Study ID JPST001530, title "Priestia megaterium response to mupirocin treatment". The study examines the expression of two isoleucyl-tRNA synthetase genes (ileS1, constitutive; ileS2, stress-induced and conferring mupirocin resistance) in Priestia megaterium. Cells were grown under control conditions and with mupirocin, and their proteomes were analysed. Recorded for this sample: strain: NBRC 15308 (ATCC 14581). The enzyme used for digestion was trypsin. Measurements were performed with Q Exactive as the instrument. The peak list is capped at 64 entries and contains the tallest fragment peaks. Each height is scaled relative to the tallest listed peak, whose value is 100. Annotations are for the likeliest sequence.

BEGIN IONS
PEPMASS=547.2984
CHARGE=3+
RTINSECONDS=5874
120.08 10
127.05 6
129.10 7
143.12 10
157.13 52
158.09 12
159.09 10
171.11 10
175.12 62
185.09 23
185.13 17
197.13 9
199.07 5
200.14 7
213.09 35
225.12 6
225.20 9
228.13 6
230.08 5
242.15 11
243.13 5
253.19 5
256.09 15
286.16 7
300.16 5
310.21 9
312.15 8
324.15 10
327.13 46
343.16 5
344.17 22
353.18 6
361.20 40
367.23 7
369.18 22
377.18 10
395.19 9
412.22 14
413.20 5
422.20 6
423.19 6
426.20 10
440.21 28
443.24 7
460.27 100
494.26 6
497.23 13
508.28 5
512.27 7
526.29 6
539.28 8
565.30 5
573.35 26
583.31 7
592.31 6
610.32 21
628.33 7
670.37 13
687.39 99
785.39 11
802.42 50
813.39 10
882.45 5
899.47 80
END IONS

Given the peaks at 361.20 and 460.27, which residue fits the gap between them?
The match is valine (V): gap 99.07, residue mass 99.07.

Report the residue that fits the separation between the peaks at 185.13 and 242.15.
The difference is 57.02, which corresponds to glycine (G), residue mass 57.02.

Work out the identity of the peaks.
175.12 y1 +R
361.20 y2 +W
460.27 y3 +V
573.35 y4 +I
687.39 y5 +N
802.42 y6 +D
899.47 y7 +P
185.13 b2 +AL
242.15 b3 +G
628.33 b7
158.09 y1-NH3
344.17 y2-NH3
443.24 y3-NH3
670.37 y5-NH3
785.39 y6-NH3
882.45 y7-NH3
526.29 y9-H2O^2
440.21 b5-H2O
610.32 b7-H2O
157.13 a2
143.12 internal-LG-CO
171.11 internal-LG
185.09 internal-PD-CO
200.14 internal-NI-CO
213.09 internal-PD
225.12 internal-EL-H2O
228.13 internal-NI
230.08 internal-DN
243.13 internal-EL
286.16 internal-VW
300.16 internal-ELG
327.13 internal-PDN
343.16 internal-DNI
539.28 internal-PDNIV
159.09 imm. W

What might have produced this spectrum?
ALGSELGIPDNIVWR
Probability correct: 0.99
Could also be: none close